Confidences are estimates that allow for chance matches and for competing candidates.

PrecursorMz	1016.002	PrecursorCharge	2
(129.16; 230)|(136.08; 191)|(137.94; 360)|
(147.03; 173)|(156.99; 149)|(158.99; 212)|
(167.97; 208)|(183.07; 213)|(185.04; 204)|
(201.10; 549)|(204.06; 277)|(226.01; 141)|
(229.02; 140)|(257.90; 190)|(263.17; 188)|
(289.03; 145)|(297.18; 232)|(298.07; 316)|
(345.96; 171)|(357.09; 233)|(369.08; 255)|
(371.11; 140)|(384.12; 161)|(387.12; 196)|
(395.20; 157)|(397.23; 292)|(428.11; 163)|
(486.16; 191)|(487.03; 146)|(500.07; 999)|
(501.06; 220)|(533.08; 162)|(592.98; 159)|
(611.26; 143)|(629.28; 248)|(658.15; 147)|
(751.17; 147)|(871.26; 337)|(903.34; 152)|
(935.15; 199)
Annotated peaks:
m/z 147.03: y1 +K
m/z 204.06: y2 +G
m/z 500.07: y6
m/z 629.28: y7 +E
m/z 871.26: y9 +LE
m/z 229.02: b2 +DL
m/z 357.09: b3 +Q
m/z 486.16: b4 +E
m/z 611.26: y7-H2O
m/z 201.10: a2
m/z 501.06: y6 isotope
Suggested sequence: DLQEIM[Oxidation]DSLVLEEPGAAGK
Confidence: 99%
Mods: oxidation on M6
Formula: C86H143N21O33S
Calculated monoisotopic mass: 2029.9878 Da
Explained intensity: 38%
Backbone bonds with an ion: 8 of 18
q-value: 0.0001
Source protein: Pleckstrin homology-like domain family B member 1 (PHLDB1, Q86UU1)
Location: 196-214
Measured neutral mass: 2029.989 Da

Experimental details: The sample under study is from Homo sapiens. Recorded for this sample: run type: fraction series; material: subcutaneous adipose tissue; fraction: gel slice 1. Proteins were cut into peptides with trypsin. The mass spectrometer used for acquisition was Orbitrap Fusion Lumos. Fragment tolerance: 0.5 m/z.